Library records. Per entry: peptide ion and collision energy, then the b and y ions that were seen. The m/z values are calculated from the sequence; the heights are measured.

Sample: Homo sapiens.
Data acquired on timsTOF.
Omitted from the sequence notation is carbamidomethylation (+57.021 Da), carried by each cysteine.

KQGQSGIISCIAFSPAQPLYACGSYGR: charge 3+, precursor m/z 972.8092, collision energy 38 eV
442.241;629[b4] 450.251;786[b9^2] 482.236;925[y4] 539.257;278[y5] 572.266;980[y10^2]
586.808;897[b11^2] 695.861;555[b13^2] 699.288;370[y6] 699.378;527[b7] 720.340;611[y13^2]
739.377;999[b14^2] 763.856;694[y14^2] 770.325;925[y7] 812.462;444[b8] 823.422;777[b16^2]
872.909;703[y16^2] 887.451;749[b17^2] 933.388;601[y8] 992.520;749[b19^2] 1059.525;176[b10]
1074.051;647[b20^2] 1143.525;370[y10] 1243.646;740[b12] 1342.621;102[y12] 1390.715;407[b13]
1439.674;389[y13] 1477.747;250[b14]

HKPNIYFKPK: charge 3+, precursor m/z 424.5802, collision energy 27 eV
244.166;324[y2] 266.161;441[b2] 363.214;999[b3] 372.261;482[y3] 477.257;441[b4]
514.787;172[b8^2] 519.329;379[y4] 590.341;186[b5] 682.392;868[y5] 795.476;379[y6]
900.473;338[b7] 909.519;220[y7] 1006.572;220[y8]

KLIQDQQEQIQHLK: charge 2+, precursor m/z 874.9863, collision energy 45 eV
242.186;178[b2] 260.197;459[y2] 355.270;762[b3] 397.256;296[y3] 483.329;333[b4]
598.356;999[b5] 638.398;178[y5] 766.457;407[y6] 854.473;207[b7] 895.500;570[y7]
983.516;577[b8] 1023.558;363[y8] 1111.574;340[b9] 1151.617;185[y9] 1352.717;429[b11]
1394.702;296[y11] 1489.776;496[b12]

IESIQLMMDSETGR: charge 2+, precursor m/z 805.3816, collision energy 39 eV
232.140;128[y2] 243.134;201[b2] 330.166;301[b3] 333.188;256[y3] 443.250;78[b4]
462.231;78[y4] 549.263;219[y5] 571.309;684[b5] 664.290;369[y6] 684.393;241[b6]
795.330;670[y7] 815.433;94[b7] 926.371;999[y8] 946.474;69[b8] 1039.455;527[y9]
1061.501;38[b9] 1167.513;400[y10] 1280.597;34[y11] 1367.629;44[y12] 1378.623;44[b12]

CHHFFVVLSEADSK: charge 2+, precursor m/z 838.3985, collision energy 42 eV
298.097;729[b2] 420.209;999[y4] 435.156;390[b3] 549.251;639[y5] 582.224;240[b4]
636.284;503[y6] 729.293;909[b5] 749.368;428[y7] 828.361;195[b6] 848.436;293[y8]
927.429;195[b7] 947.504;639[y9] 1094.573;173[y10] 1241.641;383[y11]

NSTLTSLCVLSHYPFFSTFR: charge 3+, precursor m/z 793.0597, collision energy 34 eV
322.187;485[y2] 451.232;761[y7^2] 517.262;732[b5] 604.294;455[b6] 717.378;564[b7]
750.885;880[y12^2] 787.388;999[b14^2] 830.901;425[y13^2] 887.443;821[y14^2] 930.959;900[y15^2]
981.483;851[y16^2] 1038.025;761[y17^2] 1088.548;761[y18^2] 1089.561;692[b10] 1201.579;663[y9]

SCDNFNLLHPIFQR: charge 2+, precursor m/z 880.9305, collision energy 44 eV
450.246;660[y3] 477.140;277[b4] 563.330;580[y4] 624.208;428[b5] 660.383;999[y5]
738.251;277[b6] 797.442;892[y6] 851.335;731[b7] 964.419;722[b8] 1023.610;98[y8]
1101.478;375[b9] 1137.653;161[y9] 1198.531;161[b10] 1284.721;259[y10]

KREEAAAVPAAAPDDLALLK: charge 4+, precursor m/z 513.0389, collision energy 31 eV
260.197;705[y2] 373.281;865[y3] 378.704;999[b7^2] 414.246;740[b3] 428.238;598[b8^2]
442.758;865[y8^2] 444.318;535[y4] 512.283;446[b10^2] 547.801;910[b11^2] 557.402;696[y5]
614.326;428[b5] 672.429;606[y6] 756.400;598[b7] 787.456;589[y7] 855.468;401[b8]
884.509;571[y8] 955.546;125[y9]

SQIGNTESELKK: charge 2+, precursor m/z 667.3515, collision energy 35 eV
329.182;999[b3] 388.292;299[y3] 500.246;299[b5] 517.334;505[y4] 733.409;515[y6]
834.457;515[y7] 948.500;402[y8] 1005.521;690[y9] 1118.605;711[y10]

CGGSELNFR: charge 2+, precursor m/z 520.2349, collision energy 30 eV
218.059;353[b2] 275.081;444[b3] 322.187;328[y2] 436.230;827[y3] 491.155;565[b5]
549.314;288[y4] 604.240;45[b6] 678.357;394[y5] 765.389;308[y6] 822.410;353[y7]
879.432;999[y8]

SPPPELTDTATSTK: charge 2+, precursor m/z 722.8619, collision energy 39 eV
282.145;699[b3] 507.277;611[y5] 608.325;699[y6] 621.324;999[b6] 722.372;888[b7]
723.352;544[y7] 824.400;932[y8] 937.484;855[y9] 1066.526;599[y10] 1163.579;200[y11]

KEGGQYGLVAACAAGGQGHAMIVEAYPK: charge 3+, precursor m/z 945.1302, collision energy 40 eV
407.229;861[y3] 417.211;999[b8^2] 607.309;861[y5] 700.853;351[y13^2] 809.886;638[b17^2]
932.484;436[b9] 1003.521;478[b10] 1064.507;627[b22^2] 1086.040;733[y22^2] 1167.572;733[y23^2]
1178.562;872[b24^2] 1295.613;255[b26^2]

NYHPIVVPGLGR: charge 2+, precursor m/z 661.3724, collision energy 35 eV
278.114;487[b2] 415.172;999[b3] 499.299;708[y5] 512.225;379[b4] 598.367;487[y6]
625.309;228[b5] 697.436;455[y7] 724.378;487[b6] 810.520;588[y8] 823.446;379[b7]
907.572;967[y9] 920.499;82[b8] 1044.631;632[y10]

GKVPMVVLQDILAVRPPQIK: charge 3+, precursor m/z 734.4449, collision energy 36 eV
285.192;866[b3] 485.308;539[y4] 567.872;972[y10^2] 582.361;413[y5] 612.354;180[b6]
689.414;666[y12^2] 711.422;373[b7] 738.462;506[y6] 745.956;460[y13^2] 795.490;386[y14^2]
837.531;466[y7] 845.025;659[y15^2] 908.568;60[y8] 910.545;440[y16^2] 952.565;286[b9]
959.071;999[y17^2] 1021.652;186[y9] 1067.592;400[b10] 1180.676;300[b11] 1249.763;606[y11]